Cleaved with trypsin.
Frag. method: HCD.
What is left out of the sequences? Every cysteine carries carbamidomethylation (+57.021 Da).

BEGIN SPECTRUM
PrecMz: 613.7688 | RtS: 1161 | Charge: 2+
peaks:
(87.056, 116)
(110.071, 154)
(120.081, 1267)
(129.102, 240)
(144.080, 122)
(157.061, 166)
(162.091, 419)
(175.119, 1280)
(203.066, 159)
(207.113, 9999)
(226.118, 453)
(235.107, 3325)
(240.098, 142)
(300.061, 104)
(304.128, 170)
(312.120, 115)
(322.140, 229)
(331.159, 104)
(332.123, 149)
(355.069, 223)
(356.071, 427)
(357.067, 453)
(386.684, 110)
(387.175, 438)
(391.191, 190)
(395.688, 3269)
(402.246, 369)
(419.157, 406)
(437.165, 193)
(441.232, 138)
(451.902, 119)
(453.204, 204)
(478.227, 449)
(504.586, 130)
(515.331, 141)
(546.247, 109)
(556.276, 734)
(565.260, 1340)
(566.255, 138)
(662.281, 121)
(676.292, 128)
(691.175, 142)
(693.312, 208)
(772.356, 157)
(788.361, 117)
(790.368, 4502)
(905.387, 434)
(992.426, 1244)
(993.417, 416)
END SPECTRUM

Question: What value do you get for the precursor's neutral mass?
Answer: 1225.523 Da. Working: subtract the proton mass 1.00728 from the m/z, then multiply by 2.

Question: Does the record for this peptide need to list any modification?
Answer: The answer is no.

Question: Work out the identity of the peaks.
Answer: 120.081 [imm(F)], 175.119 [y1], 203.066 [internal SD], 207.113 [a2], 226.118 [internal PQ], 235.107 [b2], 304.128 [b3-18], 322.140 [b3], 386.684 [y7-18^2+], 387.175 [y7-17^2+], 391.191 [y3], 395.688 [y7^2+], 419.157 [b4-18], 437.165 [b4], 453.204 [y8^2+], 478.227 [y4], 565.260 [y5], 662.281 [b6], 676.292 [y6-17], 693.312 [y6], 772.356 [y7-18], 790.368 [y7], 905.387 [y8], 992.426 [y9]

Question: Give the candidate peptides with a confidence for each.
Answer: SFSDPQSSTDR - 0.99